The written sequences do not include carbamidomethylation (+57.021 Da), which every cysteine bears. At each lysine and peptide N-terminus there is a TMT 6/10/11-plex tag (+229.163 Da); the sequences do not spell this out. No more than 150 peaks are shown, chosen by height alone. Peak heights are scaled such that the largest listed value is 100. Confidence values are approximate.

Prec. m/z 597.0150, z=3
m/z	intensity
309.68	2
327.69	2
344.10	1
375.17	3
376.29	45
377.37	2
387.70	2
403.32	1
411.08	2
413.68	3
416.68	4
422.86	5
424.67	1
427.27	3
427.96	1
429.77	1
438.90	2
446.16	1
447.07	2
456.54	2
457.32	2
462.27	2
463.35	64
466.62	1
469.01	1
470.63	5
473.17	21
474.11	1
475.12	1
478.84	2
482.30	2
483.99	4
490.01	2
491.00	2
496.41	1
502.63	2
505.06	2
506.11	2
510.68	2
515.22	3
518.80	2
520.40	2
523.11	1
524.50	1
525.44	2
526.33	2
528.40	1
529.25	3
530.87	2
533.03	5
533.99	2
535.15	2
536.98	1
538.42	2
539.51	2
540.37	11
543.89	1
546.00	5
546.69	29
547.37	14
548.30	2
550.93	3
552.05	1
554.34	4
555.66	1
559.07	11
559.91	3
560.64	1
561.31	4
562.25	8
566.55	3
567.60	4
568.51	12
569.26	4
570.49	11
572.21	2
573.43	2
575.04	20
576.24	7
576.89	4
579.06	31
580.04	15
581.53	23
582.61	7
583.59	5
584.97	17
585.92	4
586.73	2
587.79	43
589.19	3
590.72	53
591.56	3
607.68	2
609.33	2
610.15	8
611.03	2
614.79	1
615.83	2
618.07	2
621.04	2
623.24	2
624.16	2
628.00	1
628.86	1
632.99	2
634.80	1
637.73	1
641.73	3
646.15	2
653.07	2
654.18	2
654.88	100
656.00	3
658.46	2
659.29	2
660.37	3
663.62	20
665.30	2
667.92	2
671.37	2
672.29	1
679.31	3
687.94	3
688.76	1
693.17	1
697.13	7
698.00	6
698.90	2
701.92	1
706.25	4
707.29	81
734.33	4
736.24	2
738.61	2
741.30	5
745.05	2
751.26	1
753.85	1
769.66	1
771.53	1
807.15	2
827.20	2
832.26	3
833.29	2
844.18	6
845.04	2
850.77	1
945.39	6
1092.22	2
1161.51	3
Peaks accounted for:
| m/z | ion |
|---|---|
| 376.29 | y1 +K |
| 463.35 | y2 +S |
| 610.15 | y3 +F |
| 832.26 | b5 |
| 945.39 | b6 +I |
| 473.17 | b6(2+) |
| 546.69 | b7(2+) +F |
| 590.72 | b8(2+) +S |
| 663.62 | b9(2+) +F |
| 707.29 | b10(2+) +S |
| 679.31 | y4-H2O |
| 581.53 | b8-H2O(2+) |
| 654.88 | b9-H2O(2+) |
| 377.37 | y1 13C |
| 611.03 | y3 13C |
| 833.29 | b5 13C |
Rank 1: DFLQVIFSFSK
Certainty: 99%
Formula: C81[13C]8H135N15[15N]2O21
Theoretical neutral mass: 1788.0228 Da
Share of listed intensity explained: 49%
Cleavages seen: 6 of 10
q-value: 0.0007
From protein: Leucine-rich PPR motif-containing protein, mitochondrial (Lrpprc, Q6PB66)
Residues: 303-313
Protein's organism: Mus musculus
Observed mass: 1788.023 Da

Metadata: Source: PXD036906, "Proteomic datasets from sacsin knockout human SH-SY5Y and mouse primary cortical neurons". The sample is from Mus musculus. The sample was digested using trypsin. Fragmentation was done with CID. Fragment tolerance: 0.5 m/z.